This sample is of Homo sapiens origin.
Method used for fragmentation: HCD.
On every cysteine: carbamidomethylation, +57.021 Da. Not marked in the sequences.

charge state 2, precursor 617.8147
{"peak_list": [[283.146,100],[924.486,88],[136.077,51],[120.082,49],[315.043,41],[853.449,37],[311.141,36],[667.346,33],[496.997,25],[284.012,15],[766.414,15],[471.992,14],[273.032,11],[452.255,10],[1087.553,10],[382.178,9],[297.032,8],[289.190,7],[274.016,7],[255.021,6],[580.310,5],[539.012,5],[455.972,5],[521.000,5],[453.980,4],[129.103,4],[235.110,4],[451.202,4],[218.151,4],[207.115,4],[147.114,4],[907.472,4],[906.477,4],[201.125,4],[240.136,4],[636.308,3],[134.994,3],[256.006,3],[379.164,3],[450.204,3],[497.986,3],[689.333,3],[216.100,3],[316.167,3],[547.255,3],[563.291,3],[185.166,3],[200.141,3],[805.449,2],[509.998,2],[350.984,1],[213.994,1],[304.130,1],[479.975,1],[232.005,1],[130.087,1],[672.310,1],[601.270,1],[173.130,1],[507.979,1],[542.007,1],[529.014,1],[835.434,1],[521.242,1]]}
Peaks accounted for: 120.08 immonium F; 129.10 y(1)-H2O; 130.09 y(1)-NH3; 136.08 immonium Y; 147.11 y(1); 200.14 y(2)-H2O; 201.13 y(2)-NH3; 207.12 internal-YA-CO; 216.10 internal-SQ; 218.15 y(2); 235.11 internal-YA; 283.15 a(2); 289.19 y(3); 311.14 b(2); 379.16 internal-SQY; 382.18 b(3); 450.20 internal-SQYA; 451.20 b(4)-H2O; 452.26 y(4); 563.29 y(5)-NH3; 580.31 y(5); 667.35 y(6); 766.41 y(7); 835.43 y(8)-H2O; 853.45 y(8); 906.48 y(9)-H2O; 924.49 y(9); 1087.55 y(10)
Putative peptide: FYASVSQYAAK
P(correct): 0.99
Modifications: none | Error: +9.6 ppm | Matched intensity: 71% | Cleavages seen: 10 of 10 | Taxon: Homo sapiens | Precursor neutral mass: 1233.615 Da